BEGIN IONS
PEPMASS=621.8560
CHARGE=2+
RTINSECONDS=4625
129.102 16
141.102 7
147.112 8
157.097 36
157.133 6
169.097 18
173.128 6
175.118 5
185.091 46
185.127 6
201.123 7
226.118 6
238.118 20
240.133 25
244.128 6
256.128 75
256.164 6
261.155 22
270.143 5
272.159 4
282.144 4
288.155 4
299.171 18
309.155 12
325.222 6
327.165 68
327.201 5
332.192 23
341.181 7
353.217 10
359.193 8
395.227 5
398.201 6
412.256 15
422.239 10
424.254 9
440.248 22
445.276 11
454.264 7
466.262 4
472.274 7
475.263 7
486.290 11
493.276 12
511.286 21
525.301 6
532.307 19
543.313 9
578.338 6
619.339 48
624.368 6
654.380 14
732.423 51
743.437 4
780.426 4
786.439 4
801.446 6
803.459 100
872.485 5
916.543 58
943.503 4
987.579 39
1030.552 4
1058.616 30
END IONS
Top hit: SPAALAISSLANK
Assignment confidence: near certain, 99%
Could also be: nothing close
Mass error: -0.4 ppm | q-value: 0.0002 | From protein: MinD-related protein (VC_2067, Q9KQD3) | Protein positions: 267-279 | Taxon: Vibrio cholerae | Order not shown by the fragments: none
Fragment assignments: 803.459 y8, 256.128 b3, 327.165 b4, 916.543 y9, 732.423 y7, 619.339 y6, 185.091 b2, 987.579 y10, 157.097 a2, 1058.616 y11, 240.133 internal PAA, 332.192 y3, 440.248 b5, 261.155 y2, 511.286 b6, 238.118 b3-H2O, 532.307 y5, 299.171 a4, 169.097 internal PA, 129.102 y1-H2O, 412.256 a5, 309.155 b4-H2O, 493.276 b6-H2O, 445.276 y4, 422.239 b5-H2O, 353.217 internal PAAL, 424.254 internal PAALA, 147.112 y1, 359.193 internal AISS, 201.123 internal IS, 141.102 internal PA-CO, 185.127 internal AL, 578.338 y12^2+, 244.128 y2-NH3, 173.128 internal IS-CO, 256.164 internal AAL, 157.133 internal AL-CO, 624.368 b7, 270.143 internal ISS-H2O, 327.201 internal AALA, 780.426 b9-H2O, 786.439 y8-NH3, 272.159 internal AIS, 288.155 internal ISS

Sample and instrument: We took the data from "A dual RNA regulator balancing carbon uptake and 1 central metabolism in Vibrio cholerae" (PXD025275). The origin of the sample is Vibrio cholerae O1 biovar El Tor str. N16961. Conditions of this sample: material: cell lysate immunoprecipitate; genotype: wild type with SPA-tagged vcdP over-expression plasmid; treatment: anti-FLAG pull-down; medium: LB; time: mid-log phase. Digestion enzyme: trypsin. Run on Q Exactive Plus, fragmented with HCD.